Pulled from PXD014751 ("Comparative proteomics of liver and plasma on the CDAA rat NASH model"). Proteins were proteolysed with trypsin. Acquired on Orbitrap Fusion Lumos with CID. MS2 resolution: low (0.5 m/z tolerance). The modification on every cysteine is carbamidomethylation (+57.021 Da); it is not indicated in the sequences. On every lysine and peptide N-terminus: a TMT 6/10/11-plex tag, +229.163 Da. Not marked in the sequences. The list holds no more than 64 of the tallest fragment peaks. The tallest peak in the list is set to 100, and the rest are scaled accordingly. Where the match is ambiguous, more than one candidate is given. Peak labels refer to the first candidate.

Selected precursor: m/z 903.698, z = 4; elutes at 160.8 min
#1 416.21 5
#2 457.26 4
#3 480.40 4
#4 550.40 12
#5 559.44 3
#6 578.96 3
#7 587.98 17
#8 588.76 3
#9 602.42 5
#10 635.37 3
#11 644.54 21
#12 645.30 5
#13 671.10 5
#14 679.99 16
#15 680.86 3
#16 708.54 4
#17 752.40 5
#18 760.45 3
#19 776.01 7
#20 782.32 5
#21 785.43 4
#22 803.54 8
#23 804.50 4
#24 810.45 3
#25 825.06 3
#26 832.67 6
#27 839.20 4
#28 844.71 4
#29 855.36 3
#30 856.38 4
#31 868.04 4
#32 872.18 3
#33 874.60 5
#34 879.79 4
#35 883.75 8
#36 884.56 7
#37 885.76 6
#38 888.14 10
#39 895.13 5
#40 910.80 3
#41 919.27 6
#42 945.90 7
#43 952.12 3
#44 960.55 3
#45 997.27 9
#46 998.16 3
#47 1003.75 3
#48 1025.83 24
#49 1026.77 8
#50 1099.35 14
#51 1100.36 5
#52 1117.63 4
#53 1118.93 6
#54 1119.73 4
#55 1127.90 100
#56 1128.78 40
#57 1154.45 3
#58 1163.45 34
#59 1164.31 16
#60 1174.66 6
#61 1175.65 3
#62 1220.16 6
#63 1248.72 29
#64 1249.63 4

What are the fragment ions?
y6+: 760.45
y15++: 997.27
y16++: 1025.83
y18++: 1127.90
y19++: 1163.45
b2+: 416.21
b3+: 602.42
b6+: 803.54
b10+: 1117.63
b11+: 1174.66
b11++: 587.98
b12++: 644.54
b13++: 679.99
b6-H2O+: 785.43
y17++ or y30+++: 1099.35
b11+ isotope: 1175.65

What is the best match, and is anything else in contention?
SVWGGSVGSAGLAGM(ox)GGVQTEKETMQDLNDR (near certain)